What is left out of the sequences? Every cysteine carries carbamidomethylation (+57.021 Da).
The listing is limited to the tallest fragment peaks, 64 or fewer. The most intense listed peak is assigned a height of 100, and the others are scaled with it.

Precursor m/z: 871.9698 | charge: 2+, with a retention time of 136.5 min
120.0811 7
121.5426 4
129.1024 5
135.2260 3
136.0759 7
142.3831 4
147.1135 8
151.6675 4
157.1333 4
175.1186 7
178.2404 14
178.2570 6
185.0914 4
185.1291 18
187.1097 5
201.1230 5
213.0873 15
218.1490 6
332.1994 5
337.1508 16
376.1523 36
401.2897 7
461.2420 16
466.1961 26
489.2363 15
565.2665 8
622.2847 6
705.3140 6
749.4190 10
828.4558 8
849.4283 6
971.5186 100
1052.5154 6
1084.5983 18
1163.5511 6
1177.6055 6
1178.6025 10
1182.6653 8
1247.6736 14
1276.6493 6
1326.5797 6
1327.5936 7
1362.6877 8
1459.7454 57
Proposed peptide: LAVPDYLPTEQDILR (confidence 99%)
Elemental formula: C79H127N19O25
Monoisotopic mass: 1741.9251 Da
Share of listed intensity explained: 57%
Cleavages seen: 8 of 14
Protein match: Guanine nucleotide-binding protein subunit alpha (egl-30, G5EGU1)
Organism: Caenorhabditis elegans
Neutral mass: 1741.925 Da
Residues whose order the peaks leave open: L1-A2, P8-D12
Explained peaks: 136.08 imm(Y); 157.13 a(2); 175.12 y(1); 185.09 int(PD-CO); 185.13 b(2); 213.09 int(PD); 376.15 int(PDY); 401.29 y(3); 489.24 int(PDYL); 971.52 y(8); 1084.60 y(9); 1247.67 y(10); 1362.69 y(11); 1459.75 y(12)

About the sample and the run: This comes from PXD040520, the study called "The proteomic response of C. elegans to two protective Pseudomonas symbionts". Taxonomy: Caenorhabditis elegans. Sample details: material: whole body; genotype: wild type; treatment: Escherichia coli OP50 (control); time: 12 h post L4 (young adult); medium: peptone-free medium plates. Digestion enzyme: trypsin. The peptide ions were fragmented by HCD; the mass spectrometer was Orbitrap Fusion Lumos.